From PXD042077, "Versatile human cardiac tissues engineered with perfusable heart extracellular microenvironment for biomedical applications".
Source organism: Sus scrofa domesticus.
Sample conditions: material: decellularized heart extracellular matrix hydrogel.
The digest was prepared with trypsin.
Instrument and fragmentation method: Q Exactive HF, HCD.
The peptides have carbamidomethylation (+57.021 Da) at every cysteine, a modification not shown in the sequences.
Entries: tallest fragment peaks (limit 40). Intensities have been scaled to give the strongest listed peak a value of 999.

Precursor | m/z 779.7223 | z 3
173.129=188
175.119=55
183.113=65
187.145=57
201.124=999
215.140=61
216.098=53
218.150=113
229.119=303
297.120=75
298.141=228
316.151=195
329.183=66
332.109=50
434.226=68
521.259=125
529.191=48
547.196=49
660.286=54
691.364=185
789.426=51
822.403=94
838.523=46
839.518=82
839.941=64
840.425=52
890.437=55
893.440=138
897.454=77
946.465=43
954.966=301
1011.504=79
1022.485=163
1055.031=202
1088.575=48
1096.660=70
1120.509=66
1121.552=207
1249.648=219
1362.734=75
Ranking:
  DLSIDDTSQIKVEAMGLSSEAK, 0.99
Elemental formula: C97H165N25O39S | Precursor error: +1.4 ppm | Matched intensity: 77% | Backbone bonds with an ion: 15 of 21 | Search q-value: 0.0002 | Neutral mass: 2336.145 Da | Residues whose order the peaks leave open: D1-L2, T7-Q9, G16-L17, S19-E20, A21-K22
Peak annotations: a2 = 201.124 | internal SQ = 216.098 | y2 = 218.150 | b2 = 229.119 | b3-H2O = 298.141 | b3 = 316.151 | y3-H2O = 329.183 | internal DDT = 332.109 | y4 = 434.226 | y5 = 521.259 | y7 = 691.364 | y8 = 822.403 | y16 2+ = 839.941 | y9 = 893.440 | y17 2+ = 897.454 | y18 2+ = 954.966 | y19 2+ = 1011.504 | y10 = 1022.485 | y20 2+ = 1055.031 | y11 = 1121.552 | y12 = 1249.648 | y13 = 1362.734